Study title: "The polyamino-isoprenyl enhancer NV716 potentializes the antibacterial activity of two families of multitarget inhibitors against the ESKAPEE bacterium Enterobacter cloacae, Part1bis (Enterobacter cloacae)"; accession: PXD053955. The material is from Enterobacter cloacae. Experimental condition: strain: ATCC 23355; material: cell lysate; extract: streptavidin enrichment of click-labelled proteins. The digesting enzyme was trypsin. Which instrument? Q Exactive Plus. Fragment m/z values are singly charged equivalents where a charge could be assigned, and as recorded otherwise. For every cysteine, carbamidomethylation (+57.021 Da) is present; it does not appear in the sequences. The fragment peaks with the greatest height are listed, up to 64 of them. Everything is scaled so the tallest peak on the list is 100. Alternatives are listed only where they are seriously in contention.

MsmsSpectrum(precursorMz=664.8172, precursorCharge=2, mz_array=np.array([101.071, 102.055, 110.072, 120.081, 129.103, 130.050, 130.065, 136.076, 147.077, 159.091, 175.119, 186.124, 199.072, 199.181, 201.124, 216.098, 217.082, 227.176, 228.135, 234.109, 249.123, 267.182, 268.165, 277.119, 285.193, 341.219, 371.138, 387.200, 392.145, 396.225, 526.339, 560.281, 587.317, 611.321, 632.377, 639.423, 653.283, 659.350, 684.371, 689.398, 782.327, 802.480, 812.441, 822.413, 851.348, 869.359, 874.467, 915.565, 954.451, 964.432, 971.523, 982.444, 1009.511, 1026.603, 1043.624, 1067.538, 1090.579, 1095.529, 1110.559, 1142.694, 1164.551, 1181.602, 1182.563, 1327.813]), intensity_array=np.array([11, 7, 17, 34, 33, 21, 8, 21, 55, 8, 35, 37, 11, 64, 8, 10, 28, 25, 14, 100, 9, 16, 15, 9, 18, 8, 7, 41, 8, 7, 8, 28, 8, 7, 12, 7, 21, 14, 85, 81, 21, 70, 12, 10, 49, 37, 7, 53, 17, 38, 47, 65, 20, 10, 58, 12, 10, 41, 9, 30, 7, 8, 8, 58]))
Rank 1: HGLCNAESLISQ [0.99]
Molecular formula: C54H89N17O20S | Calculated monoisotopic mass: 1327.6190 Da | Matched intensity: 34% | Cleavages seen: 6 of 11 | Neutral mass: 1327.620 Da | Order taken from the database: H1-A6
Matched peaks: 234.11 (y2); 982.44 (b9); 147.08 (y1); 851.35 (b8-H2O); 1095.53 (b10); 964.43 (b9-H2O); 869.36 (b8); 217.08 (y2-NH3); 130.05 (y1-NH3); 782.33 (b7); 653.28 (b6); 954.45 (a9); 110.07 (immonium H); 1067.54 (a10); 101.07 (immonium Q); 216.10 (y2-H2O); 1182.56 (b11); 102.06 (immonium E); 1164.55 (b11-H2O)